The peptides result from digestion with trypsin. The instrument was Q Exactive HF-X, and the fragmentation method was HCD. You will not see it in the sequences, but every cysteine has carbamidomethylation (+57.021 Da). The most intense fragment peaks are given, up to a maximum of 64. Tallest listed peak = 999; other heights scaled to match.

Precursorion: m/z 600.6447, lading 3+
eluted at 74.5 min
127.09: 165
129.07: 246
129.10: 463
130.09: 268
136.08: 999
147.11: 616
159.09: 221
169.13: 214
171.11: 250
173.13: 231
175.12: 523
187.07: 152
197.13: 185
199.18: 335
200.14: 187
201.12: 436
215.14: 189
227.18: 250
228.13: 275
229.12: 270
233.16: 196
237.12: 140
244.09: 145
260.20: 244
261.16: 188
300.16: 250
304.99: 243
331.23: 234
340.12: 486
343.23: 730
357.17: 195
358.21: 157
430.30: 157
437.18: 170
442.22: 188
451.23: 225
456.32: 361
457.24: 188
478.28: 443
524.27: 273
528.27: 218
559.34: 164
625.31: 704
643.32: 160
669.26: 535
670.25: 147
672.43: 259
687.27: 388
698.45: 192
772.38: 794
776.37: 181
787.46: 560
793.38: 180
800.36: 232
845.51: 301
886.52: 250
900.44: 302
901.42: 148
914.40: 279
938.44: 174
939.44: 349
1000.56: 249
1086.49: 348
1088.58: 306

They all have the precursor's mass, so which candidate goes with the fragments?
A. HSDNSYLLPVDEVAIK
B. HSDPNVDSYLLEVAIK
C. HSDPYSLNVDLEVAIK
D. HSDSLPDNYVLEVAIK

HSDPYSLNVDLEVAIK (C).

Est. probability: 99%
Peaks accounted for:
129.10: y1-H2O
130.09: y1-NH3
136.08: Imm-Y
147.11: y1
260.20: y2
300.16: EVA internal
331.23: y3
340.12: b3
430.30: y4
437.18: b4
559.34: y5
669.26: b6-H2O
672.43: y6
687.27: b6
787.46: y7
800.36: b7
886.52: y8
914.40: b8
1000.56: y9